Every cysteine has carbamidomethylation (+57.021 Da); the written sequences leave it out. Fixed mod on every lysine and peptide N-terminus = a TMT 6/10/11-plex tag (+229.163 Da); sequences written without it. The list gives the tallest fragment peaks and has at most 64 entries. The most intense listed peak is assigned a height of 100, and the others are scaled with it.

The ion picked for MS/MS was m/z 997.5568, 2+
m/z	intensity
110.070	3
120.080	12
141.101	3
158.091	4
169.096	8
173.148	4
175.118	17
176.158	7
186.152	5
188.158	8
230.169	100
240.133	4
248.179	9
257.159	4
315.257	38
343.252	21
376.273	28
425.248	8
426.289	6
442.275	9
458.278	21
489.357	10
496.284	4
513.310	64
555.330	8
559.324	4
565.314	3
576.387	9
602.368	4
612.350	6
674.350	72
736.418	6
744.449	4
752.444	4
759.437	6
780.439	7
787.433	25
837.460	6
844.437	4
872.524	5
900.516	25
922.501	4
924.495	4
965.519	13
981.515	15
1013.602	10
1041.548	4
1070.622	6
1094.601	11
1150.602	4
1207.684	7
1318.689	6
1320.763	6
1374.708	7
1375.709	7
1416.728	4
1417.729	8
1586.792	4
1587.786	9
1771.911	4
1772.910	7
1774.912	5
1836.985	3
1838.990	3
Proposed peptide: LDTDILLGSTCSLK
Match confidence: firm
Mods: only the fixed ones | Chemical formula: C81[13C]8H154N18[15N]2O28S | Precursor error: -9.1 ppm | Backbone bonds with an ion: 13 of 13 | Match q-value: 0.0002 | Residues the ladder does not order: none
Peaks accounted for: 230.169 [tag ion], 674.350 [b4], 315.257 [a1], 376.273 [y1], 900.516 [b6], 787.433 [b5], 458.278 [b2], 343.252 [b1], 981.515 [y7], 1094.601 [y8], 1013.602 [b7], 489.357 [y2], 576.387 [y3], 1207.684 [y9], 837.460 [y5], 1320.763 [y10], 736.418 [y4], 1070.622 [b8], 759.437 [a5], 872.524 [a6], 924.495 [y6], 559.324 [b3]

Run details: Enzymatic digestion was performed using trypsin. How were the ions fragmented? By HCD.